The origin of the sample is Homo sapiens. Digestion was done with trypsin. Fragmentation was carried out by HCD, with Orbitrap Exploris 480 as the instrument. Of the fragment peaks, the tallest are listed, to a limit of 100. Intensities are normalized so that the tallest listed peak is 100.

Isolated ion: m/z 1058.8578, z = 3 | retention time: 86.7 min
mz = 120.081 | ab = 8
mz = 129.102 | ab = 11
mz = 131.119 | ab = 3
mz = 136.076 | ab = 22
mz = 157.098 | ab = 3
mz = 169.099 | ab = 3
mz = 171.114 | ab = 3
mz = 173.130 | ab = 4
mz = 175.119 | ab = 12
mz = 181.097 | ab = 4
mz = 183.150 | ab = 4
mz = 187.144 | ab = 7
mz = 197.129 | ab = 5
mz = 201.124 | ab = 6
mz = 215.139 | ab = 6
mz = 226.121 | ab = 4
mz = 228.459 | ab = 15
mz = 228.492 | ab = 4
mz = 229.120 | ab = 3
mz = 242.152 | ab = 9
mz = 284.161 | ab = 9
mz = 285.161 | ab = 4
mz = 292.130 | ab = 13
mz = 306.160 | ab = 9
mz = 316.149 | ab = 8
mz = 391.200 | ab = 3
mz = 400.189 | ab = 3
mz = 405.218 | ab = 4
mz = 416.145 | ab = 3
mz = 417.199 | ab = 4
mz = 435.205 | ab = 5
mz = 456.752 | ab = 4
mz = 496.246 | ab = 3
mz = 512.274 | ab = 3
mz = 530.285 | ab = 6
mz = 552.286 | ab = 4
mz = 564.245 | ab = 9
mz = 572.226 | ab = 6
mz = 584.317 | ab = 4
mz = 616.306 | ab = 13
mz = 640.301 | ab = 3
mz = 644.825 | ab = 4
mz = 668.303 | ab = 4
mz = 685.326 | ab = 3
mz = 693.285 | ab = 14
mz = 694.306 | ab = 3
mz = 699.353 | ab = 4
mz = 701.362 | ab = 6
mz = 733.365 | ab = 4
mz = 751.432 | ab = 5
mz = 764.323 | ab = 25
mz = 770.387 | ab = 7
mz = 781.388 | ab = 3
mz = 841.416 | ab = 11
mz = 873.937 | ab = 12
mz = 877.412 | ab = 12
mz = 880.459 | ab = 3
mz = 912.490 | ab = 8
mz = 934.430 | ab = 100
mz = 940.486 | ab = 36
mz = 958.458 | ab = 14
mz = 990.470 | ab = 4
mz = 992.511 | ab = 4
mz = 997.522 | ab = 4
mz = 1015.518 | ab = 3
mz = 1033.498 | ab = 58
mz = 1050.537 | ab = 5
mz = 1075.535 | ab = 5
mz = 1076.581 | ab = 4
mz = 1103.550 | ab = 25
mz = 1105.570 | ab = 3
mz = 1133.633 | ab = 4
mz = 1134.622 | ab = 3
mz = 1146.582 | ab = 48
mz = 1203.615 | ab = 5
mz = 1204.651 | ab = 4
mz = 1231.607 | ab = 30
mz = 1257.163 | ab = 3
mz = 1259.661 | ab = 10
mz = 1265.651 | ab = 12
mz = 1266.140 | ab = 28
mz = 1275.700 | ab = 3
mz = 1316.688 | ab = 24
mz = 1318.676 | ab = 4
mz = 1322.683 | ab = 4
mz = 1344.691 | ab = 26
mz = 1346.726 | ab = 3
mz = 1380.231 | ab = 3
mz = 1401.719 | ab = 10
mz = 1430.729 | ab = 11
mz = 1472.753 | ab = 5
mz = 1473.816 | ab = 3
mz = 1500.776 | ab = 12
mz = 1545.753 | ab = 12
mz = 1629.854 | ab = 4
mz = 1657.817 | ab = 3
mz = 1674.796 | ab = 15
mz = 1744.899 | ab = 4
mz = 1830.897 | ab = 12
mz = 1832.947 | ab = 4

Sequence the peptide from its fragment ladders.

A neutral mass of 3173.552 Da follows from the precursor at m/z 1058.8578 with charge 3+.

We read the y series from the C-terminus, starting from water plus a proton (19.018):
y1 175.119: +156.101 = R
y2 306.160: +131.041 = M
y3 435.205: +129.045 = E
y4 564.245: +129.040 = E
y5 693.285: +129.040 = E
y6 764.323: +71.038 = A
y7 877.412: +113.089 = L/I
y8 934.430: +57.018 = G
y9 1033.498: +99.068 = V
y10 1146.582: +113.084 = L/I
y11 1259.661: +113.079 = L/I
y12 1316.688: +57.027 = G
y13 1430.729: +114.041 = N
y14 1545.753: +115.024 = D
y15 1674.796: +129.043 = E
y(n) 1830.897: +156.101 = a gap that fits R, or G + V (order open)
From the end of the y ladder to the whole peptide (MH+): 1343.66 = an unread stretch

The b ladder begins at 1.007 (a proton) and is read from the N-terminus:
b2 242.152: +241.145 = a gap that fits L/I + Q (order open)
b(n) 584.317: +342.165 = a gap that fits R + W (order open)
b(n) 770.387: +186.070 = a gap that fits W, or A + D, or E + G (order open)
b(n) 841.416: +71.029 = A
b(n) 940.486: +99.070 = V
b(n) 1103.550: +163.064 = Y
b(n) 1231.607: +128.057 = Q
b(n) 1344.691: +113.084 = L/I
b(n) 1401.719: +57.028 = G
b(n) 1500.776: +99.057 = V

Reading, N- to C-terminus: [241.145][342.165][186.070]AVYQLGVEDNGLLVGLAEEEMR (unresolved stretches are given as masses). L stands for leucine or isoleucine, which have the same mass.

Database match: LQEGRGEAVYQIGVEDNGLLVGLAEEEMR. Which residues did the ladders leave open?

LQ weighs 241.143, for the gap of 241.145.
EGR weighs 342.165, for the gap of 342.165.
GE weighs 186.064, for the gap of 186.070.
Whole peptide: calculated 3173.566 Da, measured 3173.552.

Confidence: secure, 99%
Matched peaks:
- 175.119: y1 +R
- 306.160: y2 +M
- 435.205: y3 +E
- 564.245: y4 +E
- 693.285: y5 +E
- 764.323: y6 +A
- 877.412: y7 +L
- 934.430: y8 +G
- 1033.498: y9 +V
- 1146.582: y10 +L
- 1259.661: y11 +L
- 1316.688: y12 +G
- 1430.729: y13 +N
- 1545.753: y14 +D
- 1674.796: y15 +E
- 1830.897: y17 +GV
- 242.152: b2 +LQ
- 584.317: b5 +EGR
- 770.387: b7 +GE
- 841.416: b8 +A
- 940.486: b9 +V
- 1103.550: b10 +Y
- 552.286: b10 2+
- 1231.607: b11 +Q
- 616.306: b11 2+
- 1344.691: b12 +I
- 1401.719: b13 +G
- 701.362: b13 2+
- 1500.776: b14 +V
- 958.458: b18 2+
- 912.490: a9
- 1203.615: a11
- 129.102: internal GV-CO
- 157.098: internal GV
- 171.114: internal AV
- 201.124: internal VE-CO
- 229.120: internal VE
- 292.130: internal YQ
- 391.200: internal VYQ
- 416.145: internal EDNG
- 136.076: imm(Y)